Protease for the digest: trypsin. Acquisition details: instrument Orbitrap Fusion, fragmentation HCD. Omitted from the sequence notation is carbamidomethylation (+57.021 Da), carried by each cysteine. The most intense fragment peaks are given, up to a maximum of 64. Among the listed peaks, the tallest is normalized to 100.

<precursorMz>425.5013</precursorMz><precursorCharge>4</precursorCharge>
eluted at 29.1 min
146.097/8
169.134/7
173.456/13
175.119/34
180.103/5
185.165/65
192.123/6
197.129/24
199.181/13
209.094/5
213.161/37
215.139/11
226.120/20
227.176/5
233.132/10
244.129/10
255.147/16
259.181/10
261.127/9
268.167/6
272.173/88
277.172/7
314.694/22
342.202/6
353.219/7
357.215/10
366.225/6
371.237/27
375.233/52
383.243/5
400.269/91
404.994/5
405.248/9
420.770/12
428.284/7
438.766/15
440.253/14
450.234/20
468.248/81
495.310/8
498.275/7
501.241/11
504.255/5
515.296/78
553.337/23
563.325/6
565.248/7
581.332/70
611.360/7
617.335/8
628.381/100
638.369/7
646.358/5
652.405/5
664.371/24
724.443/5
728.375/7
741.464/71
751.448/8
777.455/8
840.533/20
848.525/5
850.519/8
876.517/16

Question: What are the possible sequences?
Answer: ELKDLM[Oxidation]IVILDKPR (almost certain)

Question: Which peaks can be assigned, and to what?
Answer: 175.12 = y1 | 185.17 = IV-CO internal | 192.12 = y3-NH3 2+ | 199.18 = IL-CO internal | 213.16 = IV internal | 215.14 = a2 | 227.18 = IL internal | 233.13 = LM[Oxidation]-CO internal | 244.13 = KD internal | 255.15 = y2-NH3 | 261.13 = LM[Oxidation] internal | 272.17 = y2 | 314.69 = y5 2+ | 342.20 = ILD internal | 353.22 = b3-H2O | 357.22 = LKD internal | 371.24 = y6 2+ | 383.24 = y3-NH3 | 400.27 = y3 | 405.25 = y10 3+ | 420.77 = y7 2+ | 468.25 = b4-H2O | 498.28 = y4-NH3 | 515.30 = y4 | 581.33 = b5-H2O | 628.38 = y5 | 724.44 = y6-NH3 | 728.38 = b6-H2O | 741.46 = y6 | 840.53 = y7